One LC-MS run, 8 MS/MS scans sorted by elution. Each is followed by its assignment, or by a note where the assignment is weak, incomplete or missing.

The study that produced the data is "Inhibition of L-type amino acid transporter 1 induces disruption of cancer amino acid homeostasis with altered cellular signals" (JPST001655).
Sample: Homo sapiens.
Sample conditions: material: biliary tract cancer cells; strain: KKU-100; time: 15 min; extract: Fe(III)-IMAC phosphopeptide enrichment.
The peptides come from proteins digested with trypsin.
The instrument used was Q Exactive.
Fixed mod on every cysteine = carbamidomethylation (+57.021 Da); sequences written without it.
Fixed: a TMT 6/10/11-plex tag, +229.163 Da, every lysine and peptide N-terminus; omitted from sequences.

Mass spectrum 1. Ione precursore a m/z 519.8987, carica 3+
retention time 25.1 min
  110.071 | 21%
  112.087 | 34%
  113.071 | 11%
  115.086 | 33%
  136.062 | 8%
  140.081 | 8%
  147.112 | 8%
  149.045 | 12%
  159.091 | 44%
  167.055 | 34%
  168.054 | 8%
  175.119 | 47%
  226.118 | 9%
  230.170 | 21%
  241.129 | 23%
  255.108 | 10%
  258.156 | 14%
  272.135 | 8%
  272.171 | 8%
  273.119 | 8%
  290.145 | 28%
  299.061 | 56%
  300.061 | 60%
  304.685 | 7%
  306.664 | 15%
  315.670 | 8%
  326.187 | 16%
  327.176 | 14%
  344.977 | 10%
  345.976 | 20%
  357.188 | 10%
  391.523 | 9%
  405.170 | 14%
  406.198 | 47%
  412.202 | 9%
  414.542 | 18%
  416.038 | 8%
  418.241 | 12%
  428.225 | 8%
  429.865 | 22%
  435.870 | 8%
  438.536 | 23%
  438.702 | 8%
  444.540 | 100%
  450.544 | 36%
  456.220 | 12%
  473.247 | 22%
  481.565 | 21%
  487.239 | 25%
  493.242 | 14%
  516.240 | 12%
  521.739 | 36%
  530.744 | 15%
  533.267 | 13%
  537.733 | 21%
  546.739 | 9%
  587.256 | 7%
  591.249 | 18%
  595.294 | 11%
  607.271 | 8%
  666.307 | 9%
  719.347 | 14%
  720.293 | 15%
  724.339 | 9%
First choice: none found

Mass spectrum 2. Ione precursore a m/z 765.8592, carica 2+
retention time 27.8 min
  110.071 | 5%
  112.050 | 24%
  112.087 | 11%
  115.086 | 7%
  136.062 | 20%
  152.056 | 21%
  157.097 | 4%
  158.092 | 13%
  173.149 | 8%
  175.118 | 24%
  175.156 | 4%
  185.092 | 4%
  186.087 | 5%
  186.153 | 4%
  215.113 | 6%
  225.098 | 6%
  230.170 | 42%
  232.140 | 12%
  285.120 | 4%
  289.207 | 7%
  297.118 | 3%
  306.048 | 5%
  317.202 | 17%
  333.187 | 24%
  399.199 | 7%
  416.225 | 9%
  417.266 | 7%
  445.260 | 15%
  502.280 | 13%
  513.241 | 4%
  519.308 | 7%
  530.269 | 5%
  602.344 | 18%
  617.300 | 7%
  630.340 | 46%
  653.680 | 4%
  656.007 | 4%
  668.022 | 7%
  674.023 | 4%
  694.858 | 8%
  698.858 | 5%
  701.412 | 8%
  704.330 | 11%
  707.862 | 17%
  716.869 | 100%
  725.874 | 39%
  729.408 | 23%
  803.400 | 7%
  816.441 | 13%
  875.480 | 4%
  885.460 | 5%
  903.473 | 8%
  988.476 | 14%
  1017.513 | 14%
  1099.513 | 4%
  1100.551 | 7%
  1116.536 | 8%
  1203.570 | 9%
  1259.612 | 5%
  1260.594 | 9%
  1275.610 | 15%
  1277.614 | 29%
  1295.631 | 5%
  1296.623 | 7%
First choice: unidentified

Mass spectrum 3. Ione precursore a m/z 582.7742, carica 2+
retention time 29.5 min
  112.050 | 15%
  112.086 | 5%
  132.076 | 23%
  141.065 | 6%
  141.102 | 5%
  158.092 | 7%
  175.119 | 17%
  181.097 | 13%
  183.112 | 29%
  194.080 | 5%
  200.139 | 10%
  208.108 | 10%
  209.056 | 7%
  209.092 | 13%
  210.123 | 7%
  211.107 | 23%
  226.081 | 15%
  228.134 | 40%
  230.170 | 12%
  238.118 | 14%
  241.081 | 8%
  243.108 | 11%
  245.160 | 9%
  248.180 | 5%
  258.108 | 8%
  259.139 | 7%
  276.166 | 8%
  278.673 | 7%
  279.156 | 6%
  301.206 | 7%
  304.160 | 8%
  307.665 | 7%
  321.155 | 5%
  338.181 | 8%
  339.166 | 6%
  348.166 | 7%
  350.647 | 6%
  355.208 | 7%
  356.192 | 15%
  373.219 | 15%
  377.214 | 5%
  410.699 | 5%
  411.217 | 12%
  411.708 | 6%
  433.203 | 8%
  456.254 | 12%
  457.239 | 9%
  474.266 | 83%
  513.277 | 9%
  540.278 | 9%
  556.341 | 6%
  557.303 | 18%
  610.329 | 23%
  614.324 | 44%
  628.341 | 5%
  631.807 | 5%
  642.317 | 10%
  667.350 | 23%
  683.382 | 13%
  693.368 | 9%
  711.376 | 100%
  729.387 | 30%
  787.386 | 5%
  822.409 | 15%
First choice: M(ox)EPEEER, possible
Fragment ions: immonium R-NH3 112.086, y1-NH3 158.092, y1 175.119, cleaved tag 230.170, y2 304.160, y3 433.203

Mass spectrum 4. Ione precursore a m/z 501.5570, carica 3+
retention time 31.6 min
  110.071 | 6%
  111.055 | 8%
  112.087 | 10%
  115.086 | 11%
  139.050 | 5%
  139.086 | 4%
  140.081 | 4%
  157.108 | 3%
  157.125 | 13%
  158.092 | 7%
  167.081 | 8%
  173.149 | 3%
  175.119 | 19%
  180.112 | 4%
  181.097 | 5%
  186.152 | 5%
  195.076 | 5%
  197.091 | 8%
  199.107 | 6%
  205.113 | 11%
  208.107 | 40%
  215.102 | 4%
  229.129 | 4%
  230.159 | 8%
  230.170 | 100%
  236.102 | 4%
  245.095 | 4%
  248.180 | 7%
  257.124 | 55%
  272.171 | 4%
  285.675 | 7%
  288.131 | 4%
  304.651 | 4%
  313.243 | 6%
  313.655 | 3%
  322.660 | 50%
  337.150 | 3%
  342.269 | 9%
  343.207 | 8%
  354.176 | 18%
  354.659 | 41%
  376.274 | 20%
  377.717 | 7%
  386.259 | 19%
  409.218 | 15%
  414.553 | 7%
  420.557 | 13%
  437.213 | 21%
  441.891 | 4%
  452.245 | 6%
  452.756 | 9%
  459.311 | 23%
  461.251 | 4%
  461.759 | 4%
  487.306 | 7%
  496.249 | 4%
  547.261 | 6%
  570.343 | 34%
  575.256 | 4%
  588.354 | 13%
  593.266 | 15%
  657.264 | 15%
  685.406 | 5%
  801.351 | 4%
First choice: no confident match

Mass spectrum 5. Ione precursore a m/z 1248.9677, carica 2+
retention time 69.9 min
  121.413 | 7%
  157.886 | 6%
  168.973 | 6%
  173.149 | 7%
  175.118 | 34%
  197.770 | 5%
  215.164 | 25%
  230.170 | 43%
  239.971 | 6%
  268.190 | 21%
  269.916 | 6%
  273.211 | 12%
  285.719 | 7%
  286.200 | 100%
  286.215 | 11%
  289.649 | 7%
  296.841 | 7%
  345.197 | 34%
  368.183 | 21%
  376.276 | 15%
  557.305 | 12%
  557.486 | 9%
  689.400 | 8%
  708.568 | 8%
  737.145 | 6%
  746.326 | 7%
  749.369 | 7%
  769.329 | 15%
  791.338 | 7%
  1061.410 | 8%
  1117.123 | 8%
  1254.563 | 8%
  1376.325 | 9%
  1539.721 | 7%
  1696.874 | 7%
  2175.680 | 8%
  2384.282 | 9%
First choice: no peptide assigned

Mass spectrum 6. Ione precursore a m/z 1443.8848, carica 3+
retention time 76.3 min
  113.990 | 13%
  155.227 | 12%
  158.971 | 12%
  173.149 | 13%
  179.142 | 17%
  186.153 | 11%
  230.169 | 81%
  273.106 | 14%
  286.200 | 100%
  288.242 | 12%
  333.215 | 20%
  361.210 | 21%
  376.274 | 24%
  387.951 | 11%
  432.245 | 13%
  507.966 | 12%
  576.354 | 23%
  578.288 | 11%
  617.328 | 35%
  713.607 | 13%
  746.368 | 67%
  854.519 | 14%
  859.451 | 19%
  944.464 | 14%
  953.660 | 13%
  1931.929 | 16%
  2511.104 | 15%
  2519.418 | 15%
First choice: no reliable match

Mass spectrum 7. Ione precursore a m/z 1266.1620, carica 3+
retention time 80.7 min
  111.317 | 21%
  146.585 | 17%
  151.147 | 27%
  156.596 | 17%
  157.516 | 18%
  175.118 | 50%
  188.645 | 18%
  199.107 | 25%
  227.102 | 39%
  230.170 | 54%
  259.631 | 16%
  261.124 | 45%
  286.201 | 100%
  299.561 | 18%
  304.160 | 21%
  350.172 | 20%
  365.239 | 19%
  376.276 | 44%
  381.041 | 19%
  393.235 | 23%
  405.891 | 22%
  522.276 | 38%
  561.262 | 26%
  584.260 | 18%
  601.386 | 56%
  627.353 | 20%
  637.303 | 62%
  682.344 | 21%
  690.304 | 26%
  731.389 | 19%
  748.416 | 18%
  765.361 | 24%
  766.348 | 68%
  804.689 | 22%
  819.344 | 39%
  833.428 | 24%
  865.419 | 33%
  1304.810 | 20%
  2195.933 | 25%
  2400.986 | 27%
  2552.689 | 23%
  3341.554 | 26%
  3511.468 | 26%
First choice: no peptide assigned

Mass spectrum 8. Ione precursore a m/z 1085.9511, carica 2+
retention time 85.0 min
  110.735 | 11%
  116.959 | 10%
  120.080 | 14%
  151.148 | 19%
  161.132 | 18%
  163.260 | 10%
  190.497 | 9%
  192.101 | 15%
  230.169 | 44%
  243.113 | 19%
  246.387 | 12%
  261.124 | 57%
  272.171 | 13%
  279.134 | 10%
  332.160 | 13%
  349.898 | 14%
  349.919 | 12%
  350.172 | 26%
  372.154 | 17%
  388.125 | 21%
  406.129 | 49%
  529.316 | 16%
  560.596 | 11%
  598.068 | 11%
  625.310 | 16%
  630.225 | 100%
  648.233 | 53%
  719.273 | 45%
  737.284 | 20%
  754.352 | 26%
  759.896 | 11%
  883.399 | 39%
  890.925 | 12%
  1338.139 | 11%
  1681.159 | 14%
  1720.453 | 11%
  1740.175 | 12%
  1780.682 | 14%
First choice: M(ox)ELPS(ph)PES(ph)EEVHEPR, possible
Fragment ions: cleaved tag 230.169, y2 272.171, b5 883.399